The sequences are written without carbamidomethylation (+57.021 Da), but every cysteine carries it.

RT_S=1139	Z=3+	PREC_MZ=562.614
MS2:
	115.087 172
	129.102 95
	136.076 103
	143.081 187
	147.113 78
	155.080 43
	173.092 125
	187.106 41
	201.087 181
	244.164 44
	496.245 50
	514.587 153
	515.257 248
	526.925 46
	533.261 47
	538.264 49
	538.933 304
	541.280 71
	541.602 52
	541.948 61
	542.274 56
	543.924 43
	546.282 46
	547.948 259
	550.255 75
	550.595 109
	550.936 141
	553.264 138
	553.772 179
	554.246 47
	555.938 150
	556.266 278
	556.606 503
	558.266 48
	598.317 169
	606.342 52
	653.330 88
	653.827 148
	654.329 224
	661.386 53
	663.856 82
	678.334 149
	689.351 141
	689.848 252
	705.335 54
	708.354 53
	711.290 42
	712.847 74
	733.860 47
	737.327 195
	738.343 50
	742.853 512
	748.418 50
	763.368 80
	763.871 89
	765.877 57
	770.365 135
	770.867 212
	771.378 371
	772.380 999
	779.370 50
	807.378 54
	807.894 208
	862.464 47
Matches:
#1 AAGCDHVLNSSAKIDK, probability 0.99
Modifications: only the fixed ones
Chemical formula: C69H116N22O25S
Monoisotopic mass: 1684.8203 Da
Intensity explained: 41%
Bond coverage: 10 of 15
Fragment annotation: 115.087 -> a2 | 129.102 -> y1-H2O | 143.081 -> b2 | 147.113 -> y1 | 515.257 -> y14^3 | 538.933 -> y15^3 | 556.606 -> precursor-H2O^3 | 606.342 -> y11^2 | 661.386 -> y6 | 663.856 -> y12^2 | 711.290 -> b7 | 712.847 -> b14^2 | 748.418 -> y7 | 763.368 -> y14-H2O^2 | 763.871 -> y14-NH3^2 | 770.365 -> b15^2 | 770.867 -> b15^2 13C | 772.380 -> y14^2 | 807.894 -> y15^2 | 862.464 -> y8

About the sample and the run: The sample: run type: standard. Precursors were fragmented using HCD. Material: synthetic peptides.